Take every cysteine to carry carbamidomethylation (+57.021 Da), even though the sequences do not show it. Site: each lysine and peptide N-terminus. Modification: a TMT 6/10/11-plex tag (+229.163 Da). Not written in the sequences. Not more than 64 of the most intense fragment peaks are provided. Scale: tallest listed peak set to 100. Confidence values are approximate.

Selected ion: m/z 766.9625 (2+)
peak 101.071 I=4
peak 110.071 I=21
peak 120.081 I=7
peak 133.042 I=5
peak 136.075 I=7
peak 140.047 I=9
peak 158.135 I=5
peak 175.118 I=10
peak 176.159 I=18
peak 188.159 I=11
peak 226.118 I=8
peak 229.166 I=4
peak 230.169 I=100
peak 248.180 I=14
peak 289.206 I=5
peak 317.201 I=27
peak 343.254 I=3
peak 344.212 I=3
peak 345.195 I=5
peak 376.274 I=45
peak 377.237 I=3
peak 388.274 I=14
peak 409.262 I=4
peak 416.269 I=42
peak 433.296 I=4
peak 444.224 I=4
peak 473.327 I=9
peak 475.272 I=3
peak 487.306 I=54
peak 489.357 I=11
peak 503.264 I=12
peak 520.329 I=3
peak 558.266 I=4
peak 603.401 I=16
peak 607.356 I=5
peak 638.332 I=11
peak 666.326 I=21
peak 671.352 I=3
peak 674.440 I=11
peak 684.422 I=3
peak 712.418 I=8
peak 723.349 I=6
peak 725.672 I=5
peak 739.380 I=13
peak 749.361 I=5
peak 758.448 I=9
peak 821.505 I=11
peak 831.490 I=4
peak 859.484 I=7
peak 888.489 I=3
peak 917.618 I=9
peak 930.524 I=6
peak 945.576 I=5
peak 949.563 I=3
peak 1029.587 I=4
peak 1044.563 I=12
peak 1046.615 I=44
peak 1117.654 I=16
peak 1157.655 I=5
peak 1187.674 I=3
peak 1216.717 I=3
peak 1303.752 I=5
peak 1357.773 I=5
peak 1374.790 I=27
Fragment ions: 376.274: y1 | 489.357: y2 | 603.401: y3 | 674.440: y4 | 821.505: y5 | 949.563: y6 | 1046.615: y7 | 1117.654: y8 | 1216.717: y9 | 317.201: b1 | 416.269: b2 | 487.306: b3 | 712.418: b5 | 859.484: b6 | 930.524: b7 | 1044.563: b8 | 1157.655: b9 | 1029.587: y7-NH3 | 289.206: a1 | 388.274: a2 | 684.422: a5 | 831.490: a6 | 758.448: precursor-NH3 2+ | 226.118: internal PQ | 444.224: internal APQF | 558.266: internal PQFAN | 671.352: internal PQFANI | 101.071: Imm-Q | 120.081: Imm-F | 230.169: intact tag
Candidate sequences: {"SVAPQFANIK": "99%"}
PTMs: only the fixed ones | Molecular formula: C65[13C]8H119N15[15N]2O18 | Explained intensity: 64% | From protein: Uncharacterized protein (NEMVEDRAFT_v1g207973, A7S7G4) | Position in protein: 993-1002 | Protein's organism: Nematostella vectensis | Observed mass: 1531.910 Da

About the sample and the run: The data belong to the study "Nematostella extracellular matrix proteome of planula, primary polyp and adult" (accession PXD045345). organism=Nematostella vectensis. The sample: material: decellularized mesoglea (extracellular matrix). Proteolytic enzyme: trypsin. Which instrument? Q Exactive.